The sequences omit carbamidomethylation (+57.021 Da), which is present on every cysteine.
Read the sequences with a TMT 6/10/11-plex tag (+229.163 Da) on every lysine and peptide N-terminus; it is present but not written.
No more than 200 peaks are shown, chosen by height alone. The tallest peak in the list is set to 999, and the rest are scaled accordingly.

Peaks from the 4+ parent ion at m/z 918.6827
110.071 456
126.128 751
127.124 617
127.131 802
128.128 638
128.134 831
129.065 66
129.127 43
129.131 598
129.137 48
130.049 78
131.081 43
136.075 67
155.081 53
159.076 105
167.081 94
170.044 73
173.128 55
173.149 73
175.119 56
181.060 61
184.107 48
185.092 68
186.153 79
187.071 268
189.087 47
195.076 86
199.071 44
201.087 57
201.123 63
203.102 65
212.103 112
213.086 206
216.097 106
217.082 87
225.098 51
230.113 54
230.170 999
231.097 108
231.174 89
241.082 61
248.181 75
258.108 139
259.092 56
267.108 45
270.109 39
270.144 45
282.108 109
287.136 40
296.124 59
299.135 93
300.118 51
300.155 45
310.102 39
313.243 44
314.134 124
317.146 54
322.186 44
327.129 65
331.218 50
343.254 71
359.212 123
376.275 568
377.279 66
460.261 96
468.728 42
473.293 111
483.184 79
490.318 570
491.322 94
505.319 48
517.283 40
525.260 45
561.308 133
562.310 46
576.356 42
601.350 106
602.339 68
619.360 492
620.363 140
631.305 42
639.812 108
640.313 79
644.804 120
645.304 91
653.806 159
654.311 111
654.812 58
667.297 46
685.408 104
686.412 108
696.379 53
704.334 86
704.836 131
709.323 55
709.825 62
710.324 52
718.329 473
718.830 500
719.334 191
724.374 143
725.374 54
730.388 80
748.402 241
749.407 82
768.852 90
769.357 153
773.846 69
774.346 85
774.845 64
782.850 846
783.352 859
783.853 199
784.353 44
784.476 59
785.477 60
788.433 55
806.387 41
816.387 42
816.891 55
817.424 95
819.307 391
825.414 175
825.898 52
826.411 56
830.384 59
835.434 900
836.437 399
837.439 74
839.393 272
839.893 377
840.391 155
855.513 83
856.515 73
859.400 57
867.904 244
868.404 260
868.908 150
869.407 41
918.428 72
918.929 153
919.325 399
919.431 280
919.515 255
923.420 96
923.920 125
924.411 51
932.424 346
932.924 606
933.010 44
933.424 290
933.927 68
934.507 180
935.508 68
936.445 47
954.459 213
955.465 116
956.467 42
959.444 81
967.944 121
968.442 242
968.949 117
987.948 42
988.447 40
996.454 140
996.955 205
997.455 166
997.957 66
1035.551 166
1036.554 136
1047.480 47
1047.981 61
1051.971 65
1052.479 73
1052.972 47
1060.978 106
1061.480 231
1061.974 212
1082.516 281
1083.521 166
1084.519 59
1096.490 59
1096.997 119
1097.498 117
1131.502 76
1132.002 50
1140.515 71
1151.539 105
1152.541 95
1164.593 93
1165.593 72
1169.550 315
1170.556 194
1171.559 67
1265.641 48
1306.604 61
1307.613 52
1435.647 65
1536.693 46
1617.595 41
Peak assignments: 110.071: imm H, 126.128: reporter, 127.124: reporter, 127.131: reporter, 128.128: reporter, 128.134: reporter, 129.065: int AG, 129.127: reporter, 129.131: reporter, 129.137: reporter, 131.081: int AS-CO, 136.075: imm Y, 159.076: int AS, 173.128: int TV-CO, 185.092: int TT-H2O, 187.071: int GE, 189.087: int SE-CO, 199.071: int SE-H2O, 201.087: int EA, 201.123: int TV, 203.102: int TT, 212.103: int QT-H2O, 213.086: int TE-H2O, 216.097: int QS, 217.082: int SE, 225.098: int SH, 230.113: int QT, 230.170: tag ion, 231.097: int TE, 231.174: tag ion isotope, 241.082: int EE-H2O, 258.108: int EQ, 259.092: int EE, 267.108: int HE, 287.136: int ASQ, 299.135: int SQT-H2O, 300.155: int ELG, 317.146: int SQT, 331.218: a1, 359.212: b1, 376.275: y1, 377.279: y1 isotope, 460.261: b2, 473.293: y2-NH3, 483.184: int SHEE, 490.318: y2, 491.322: y2 isotope, 561.308: b3, 562.310: b3 isotope, 601.350: y3-H2O, 602.339: y3-NH3, 619.360: y3, 620.363: y3 isotope, 644.804: b9-H2O 2+, 645.304: b9-H2O 2+ isotope, 653.806: b9 2+, 654.311: b9 2+ isotope, 654.812: b9 2+ 2nd isotope, 696.379: a4, 709.323: b10-H2O 2+, 709.825: b10-H2O 2+ isotope, 710.324: b10-H2O 2+ 2nd isotope, 718.329: b10 2+, 718.830: b10 2+ isotope, 719.334: b10 2+ 2nd isotope, 724.374: b4, 725.374: b4 isotope, 730.388: y4-H2O, 748.402: y4, 749.407: y4 isotope, 773.846: b11-H2O 2+, 774.346: b11-H2O 2+ isotope, 774.845: b11-H2O 2+ 2nd isotope, 782.850: b11 2+, 783.352: b11 2+ isotope, 783.853: b11 2+ 2nd isotope, 784.353: b11 2+ 3rd isotope, 817.424: y5-H2O, 825.414: b5, 826.411: b5 isotope, 830.384: b12-H2O 2+, 835.434: y5, 836.437: y5 isotope, 837.439: y5 2nd isotope, 839.393: b12 2+, 839.893: b12 2+ isotope, 840.391: b12 2+ 2nd isotope, 867.904: b13 2+, 868.404: b13 2+ isotope, 868.908: b13 2+ 2nd isotope, 869.407: b13 2+ 3rd isotope, 923.420: b14-H2O 2+, 923.920: b14-NH3 2+, 932.424: b14 2+, 932.924: b14 2+ isotope, 933.424: b14 2+ 2nd isotope, 933.927: b14 2+ 3rd isotope, 934.507: y6, 935.508: y6 isotope, 936.445: b6-H2O, 954.459: b6, 955.465: b6 isotope, 956.467: b6 2nd isotope, 967.944: b15 2+, 968.442: b15 2+ isotope, 968.949: b15 2+ 2nd isotope, 987.948: b16-NH3 2+, 988.447: b16-NH3 2+ isotope, 996.454: b16 2+, 996.955: b16 2+ isotope, 997.455: b16 2+ 2nd isotope, 997.957: b16 2+ 3rd isotope, 1035.551: y7, 1036.554: y7 isotope, 1051.971: b17-H2O 2+, 1052.479: b17-H2O 2+ isotope, 1052.972: b17-H2O 2+ 2nd isotope, 1060.978: b17 2+, 1061.480: b17 2+ isotope, 1061.974: b17 2+ 2nd isotope, 1082.516: b7, 1083.521: b7 isotope, 1084.519: b7 2nd isotope, 1096.490: b18 2+, 1096.997: b18 2+ isotope, 1097.498: b18 2+ 2nd isotope, 1131.502: b19-NH3 2+, 1132.002: b19-NH3 2+ isotope, 1151.539: b8-H2O, 1152.541: b8-H2O isotope, 1164.593: y8, 1165.593: y8 isotope, 1169.550: b8, 1170.556: b8 isotope, 1171.559: b8 2nd isotope, 1265.641: y9, 1306.604: b9, 1307.613: b9 isotope, 1435.647: b10
First choice: ETTYTEQSHEELGEAGEASQTETVSEENK
ID confidence: almost certain, 99%
Modified residues: only the fixed ones
Molecular formula: C146[13C]8H241N37[15N]2O64
Monoisotopic mass: 3670.7012 Da
Precursor error: +0.1 ppm
Explained intensity: 83%
Backbone bonds with an ion: 27 of 28
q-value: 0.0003
Source protein: Oxysterol-binding protein-related protein 8 (OSBPL8, Q9BZF1)
Location: 376-404
Organism: Homo sapiens

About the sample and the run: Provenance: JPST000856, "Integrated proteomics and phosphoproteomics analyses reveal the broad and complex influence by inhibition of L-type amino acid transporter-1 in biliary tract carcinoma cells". Species of origin: Homo sapiens. Sample details: strain: HuCCT1; material: biliary tract cancer cells; extract: whole proteome. Proteins were cut into peptides with trypsin. Acquisition was done on Q Exactive.